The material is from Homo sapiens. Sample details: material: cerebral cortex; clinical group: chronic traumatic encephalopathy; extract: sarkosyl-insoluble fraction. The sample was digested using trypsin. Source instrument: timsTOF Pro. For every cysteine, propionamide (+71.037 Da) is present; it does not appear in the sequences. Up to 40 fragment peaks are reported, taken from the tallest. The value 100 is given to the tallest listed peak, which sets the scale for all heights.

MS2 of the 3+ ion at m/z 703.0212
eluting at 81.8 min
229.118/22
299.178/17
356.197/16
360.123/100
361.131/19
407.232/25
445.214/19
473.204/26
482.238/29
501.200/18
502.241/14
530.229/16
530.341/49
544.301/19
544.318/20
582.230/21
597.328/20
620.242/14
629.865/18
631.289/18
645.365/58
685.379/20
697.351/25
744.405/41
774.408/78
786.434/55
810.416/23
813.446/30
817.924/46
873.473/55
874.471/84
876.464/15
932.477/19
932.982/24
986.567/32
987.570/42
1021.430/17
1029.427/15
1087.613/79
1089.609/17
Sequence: [Formyl]-MTDIMTEGITIVEDINKR (0.30); alternatively MT[Formyl]DIMTEGITIVEDINKR (0.05)
Positional isomers that this scan does not fully resolve.
Precursor neutral mass: 2106.042 Da
Peak identities under the best match:
229.118/22 (?)
299.178/17 (?)
356.197/16 (?)
360.123/100 (?)
361.131/19 (?)
407.232/25 (?)
445.214/19 (?)
473.204/26 (?)
482.238/29 (?)
501.200/18 (?)
502.241/14 (?)
530.229/16 (?)
530.341/49 (y4)
544.301/19 (y9++)
544.318/20 (?)
582.230/21 (?)
597.328/20 (?)
620.242/14 (b5)
629.865/18 (?)
631.289/18 (?)
645.365/58 (y5)
685.379/20 (y12-NH3++)
697.351/25 (parent-NH3+++)
744.405/41 (y13++)
774.408/78 (y6)
786.434/55 (?)
810.416/23 (?)
813.446/30 (?)
817.924/46 (?)
873.473/55 (y7)
874.471/84 (?)
876.464/15 (?)
932.477/19 (?)
932.982/24 (?)
986.567/32 (y8)
987.570/42 (?)
1021.430/17 (?)
1029.427/15 (?)
1087.613/79 (y9)
1089.609/17 (?)